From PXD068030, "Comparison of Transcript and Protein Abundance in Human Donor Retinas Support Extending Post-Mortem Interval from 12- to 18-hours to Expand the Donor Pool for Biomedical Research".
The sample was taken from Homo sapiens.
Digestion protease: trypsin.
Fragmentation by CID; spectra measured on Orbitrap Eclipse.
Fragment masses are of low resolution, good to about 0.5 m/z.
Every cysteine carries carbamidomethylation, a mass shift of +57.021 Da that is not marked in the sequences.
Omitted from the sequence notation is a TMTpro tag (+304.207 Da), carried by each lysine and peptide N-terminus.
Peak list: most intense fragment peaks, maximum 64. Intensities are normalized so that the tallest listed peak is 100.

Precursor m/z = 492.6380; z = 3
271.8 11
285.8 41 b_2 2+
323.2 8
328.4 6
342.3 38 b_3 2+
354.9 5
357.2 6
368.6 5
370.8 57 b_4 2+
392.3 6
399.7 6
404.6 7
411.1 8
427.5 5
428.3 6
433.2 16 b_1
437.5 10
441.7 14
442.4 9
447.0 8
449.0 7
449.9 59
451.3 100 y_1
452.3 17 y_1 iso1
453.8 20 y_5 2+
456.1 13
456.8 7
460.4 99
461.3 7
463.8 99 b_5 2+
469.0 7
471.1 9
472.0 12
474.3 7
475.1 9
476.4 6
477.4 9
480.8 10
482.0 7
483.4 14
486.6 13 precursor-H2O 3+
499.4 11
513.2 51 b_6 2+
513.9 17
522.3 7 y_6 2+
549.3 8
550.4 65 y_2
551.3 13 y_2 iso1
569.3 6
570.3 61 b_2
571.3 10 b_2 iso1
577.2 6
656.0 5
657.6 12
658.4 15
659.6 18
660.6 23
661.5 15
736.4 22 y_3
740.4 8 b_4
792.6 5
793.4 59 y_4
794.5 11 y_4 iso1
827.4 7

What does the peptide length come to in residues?
7 residues.

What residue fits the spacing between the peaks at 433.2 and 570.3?
Measured gap 137.1 versus residue mass 137.1: a match to histidine (H).

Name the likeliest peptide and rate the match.
1. QHLGWVK (high)

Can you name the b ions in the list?
b1, b2, b3, b4, b5 and b6.